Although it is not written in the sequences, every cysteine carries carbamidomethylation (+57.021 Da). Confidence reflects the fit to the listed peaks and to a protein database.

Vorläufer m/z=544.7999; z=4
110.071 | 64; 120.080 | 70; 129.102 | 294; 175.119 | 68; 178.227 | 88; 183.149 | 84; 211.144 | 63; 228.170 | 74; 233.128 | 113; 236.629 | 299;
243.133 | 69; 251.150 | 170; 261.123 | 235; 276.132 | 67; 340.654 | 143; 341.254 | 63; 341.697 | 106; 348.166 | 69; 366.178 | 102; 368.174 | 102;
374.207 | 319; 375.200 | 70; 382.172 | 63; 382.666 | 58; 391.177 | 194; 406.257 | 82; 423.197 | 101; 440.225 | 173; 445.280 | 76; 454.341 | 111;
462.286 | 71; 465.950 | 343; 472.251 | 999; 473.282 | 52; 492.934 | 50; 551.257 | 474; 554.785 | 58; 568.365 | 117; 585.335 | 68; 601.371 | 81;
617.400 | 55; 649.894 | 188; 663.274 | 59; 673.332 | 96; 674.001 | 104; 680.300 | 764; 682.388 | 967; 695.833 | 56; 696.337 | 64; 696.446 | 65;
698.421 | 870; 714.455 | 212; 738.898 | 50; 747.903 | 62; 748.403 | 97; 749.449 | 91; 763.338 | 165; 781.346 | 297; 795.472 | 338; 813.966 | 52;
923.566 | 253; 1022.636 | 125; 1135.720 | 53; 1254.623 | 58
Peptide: HLDGQETPYLVKLPLPAER
Certainty: 99%
Modified residues: none
Calculated monoisotopic mass: 2175.1688 Da
Mass error: +0.8 ppm
Matched intensity: 84%
Bonds covered: 16 of 18
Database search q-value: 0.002
Taxon: Homo sapiens
Observed mass: 2175.170 Da
Specificity: one end was not made by the enzyme
What each peak is: y4 (472.25); y6 (682.39); y12 2+ (698.42); b6 (680.30); b5 (551.26); y12 3+ (465.95); y7 (795.47); PYL internal (374.21); y4 2+ (236.63); b7 (781.35); y8 (923.57); PY internal (261.12); PYLVKL internal (714.46); b7 2+ (391.18); y11 2+ (649.89); b2 (251.15); b7-H2O (763.34); b6 2+ (340.65); y9 (1022.64); y10 2+ (568.37); PY-CO internal (233.13); LVKL internal (454.34); y6 2+ (341.70); b3 (366.18); b4 (423.20); b13 2+ isotope (748.40); LP-CO internal (183.15); PYLVK internal (601.37); VK internal (228.17); y8 2+ (462.29); y3 (375.20); b3-H2O (348.17); y5 (585.34); y1 (175.12); b5 2+ (276.13); imm. H (110.07); b7-H2O 2+ (382.17); LVK internal (341.25); LP internal (211.14); b13 2+ (747.90); b6-NH3 (663.27); b7-NH3 2+ (382.67); y10 (1135.72); b13-H2O 2+ (738.90)

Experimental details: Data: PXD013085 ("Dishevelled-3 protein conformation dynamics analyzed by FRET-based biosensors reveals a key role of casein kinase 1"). The sample was obtained from Homo sapiens. Experimental condition: strain: HEK293; material: immunoprecipitated FLAG-DVL3 gel band from cells; genotype: FLAG-DVL3 overexpression; extract: TiO2 phosphopeptide enrichment; method: nanoLC-MS/MS DDA HCD, 65 min gradient. Peptides were produced with trypsin as the protease. Peptides were fragmented with HCD.